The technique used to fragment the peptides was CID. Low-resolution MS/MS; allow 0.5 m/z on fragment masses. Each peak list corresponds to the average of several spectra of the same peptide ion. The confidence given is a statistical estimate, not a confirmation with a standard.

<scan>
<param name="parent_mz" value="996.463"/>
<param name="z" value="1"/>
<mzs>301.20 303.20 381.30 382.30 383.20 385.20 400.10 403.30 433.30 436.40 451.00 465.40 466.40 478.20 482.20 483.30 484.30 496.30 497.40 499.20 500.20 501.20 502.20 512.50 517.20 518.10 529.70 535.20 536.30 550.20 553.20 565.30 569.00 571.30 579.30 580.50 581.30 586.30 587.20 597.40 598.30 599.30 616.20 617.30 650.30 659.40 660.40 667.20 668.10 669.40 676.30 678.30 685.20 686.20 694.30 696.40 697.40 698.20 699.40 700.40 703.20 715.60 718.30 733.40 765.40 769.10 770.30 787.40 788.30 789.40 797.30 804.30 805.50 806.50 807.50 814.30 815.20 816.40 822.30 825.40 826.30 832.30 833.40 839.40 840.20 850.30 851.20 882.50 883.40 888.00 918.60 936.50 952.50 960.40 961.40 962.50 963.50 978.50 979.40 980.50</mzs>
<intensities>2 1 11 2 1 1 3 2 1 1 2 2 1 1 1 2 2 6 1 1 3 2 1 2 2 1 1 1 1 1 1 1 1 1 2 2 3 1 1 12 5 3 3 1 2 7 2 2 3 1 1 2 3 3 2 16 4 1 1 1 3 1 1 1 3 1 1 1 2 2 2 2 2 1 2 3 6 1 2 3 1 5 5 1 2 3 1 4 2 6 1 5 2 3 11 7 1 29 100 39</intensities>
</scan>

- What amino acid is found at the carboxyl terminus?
  The residue is lysine (K).

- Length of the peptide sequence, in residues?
  Length: 9 residues.

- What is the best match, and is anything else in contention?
  NGEVTDSFK
Reliability: 99%

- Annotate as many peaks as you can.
  381.30: y3
382.30: y3 iso1
597.40: y5
696.40: y6
697.40: y6 iso1
978.50: precursor-18
979.40: precursor-17

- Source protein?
  Mucin-5B (MUC5B, Q98UI9), residues 1588 to 1596.